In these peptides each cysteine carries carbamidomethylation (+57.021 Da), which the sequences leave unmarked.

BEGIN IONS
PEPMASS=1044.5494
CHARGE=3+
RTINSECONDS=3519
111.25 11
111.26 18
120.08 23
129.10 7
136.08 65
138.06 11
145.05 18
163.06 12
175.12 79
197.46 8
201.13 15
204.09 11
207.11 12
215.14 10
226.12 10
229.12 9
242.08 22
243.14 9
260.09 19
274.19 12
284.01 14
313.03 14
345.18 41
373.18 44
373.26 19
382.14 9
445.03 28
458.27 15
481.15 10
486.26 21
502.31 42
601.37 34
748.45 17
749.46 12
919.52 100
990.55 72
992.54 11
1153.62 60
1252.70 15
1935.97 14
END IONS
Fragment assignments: 175.12 y1+; 274.19 y2+; 373.26 y3+; 502.31 y4+; 601.37 y5+; 748.45 y6+; 919.52 y8+; 990.55 y9+; 1153.62 y10+; 201.13 internal VT; 215.14 internal TL; 229.12 internal DI; 242.08 internal GSD-H2O; 243.14 internal LE; 260.09 internal GSD; 373.18 internal GSDI; 120.08 immonium F; 136.08 immonium Y
Likeliest peptide: IPRGSDIIVDLEVTLEEVYAGNFVEVVR
Estimated probability: 90%
Modified residues: none | Chemical formula: C141H227N35O45 | Neutral mass: 3130.626 Da | Order taken from the database: I1-V18, G21-N22

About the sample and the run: Species sampled: Homo sapiens. The method of fragmentation was HCD.